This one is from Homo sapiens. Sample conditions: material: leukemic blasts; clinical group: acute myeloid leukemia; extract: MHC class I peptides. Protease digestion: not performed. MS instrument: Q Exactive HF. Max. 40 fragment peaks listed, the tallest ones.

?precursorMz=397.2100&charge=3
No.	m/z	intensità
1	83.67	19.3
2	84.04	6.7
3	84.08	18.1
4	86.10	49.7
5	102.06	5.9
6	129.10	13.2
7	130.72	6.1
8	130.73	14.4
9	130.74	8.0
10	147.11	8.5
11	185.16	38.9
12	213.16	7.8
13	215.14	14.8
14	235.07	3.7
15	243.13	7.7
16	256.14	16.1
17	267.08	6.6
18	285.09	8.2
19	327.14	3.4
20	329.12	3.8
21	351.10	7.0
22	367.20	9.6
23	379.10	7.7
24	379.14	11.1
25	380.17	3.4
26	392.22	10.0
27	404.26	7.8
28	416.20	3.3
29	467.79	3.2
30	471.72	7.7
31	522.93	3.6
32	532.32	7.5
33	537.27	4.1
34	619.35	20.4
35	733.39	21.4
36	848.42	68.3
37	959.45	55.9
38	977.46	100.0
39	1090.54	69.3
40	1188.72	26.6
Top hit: VLEDNSQRTK
Posterior probability: 99%
Modified residues: none; Calculated monoisotopic mass: 1188.6099 Da; Matched intensity: 76%; Backbone bonds with an ion: 8 of 9; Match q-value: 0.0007; Protein's organism: Homo sapiens; Precursor neutral mass: 1188.608 Da; Order not shown by the fragments: R8-T9
Ions assigned: 977.46 y8; 1090.54 y9; 848.42 y7; 959.45 y8-18; 86.10 imm. L/I; 185.16 a2; 733.39 y6; 619.35 y5; 84.08 imm. K-17; 215.14 internal-LE-28; 129.10 y1-18; 367.20 y6^2+; 147.11 y1; 404.26 y3; 213.16 b2; 243.13 internal-LE; 532.32 y4; 84.04 imm. E-18; 102.06 imm. E; 537.27 y9-17^2+; 416.20 y7-17^2+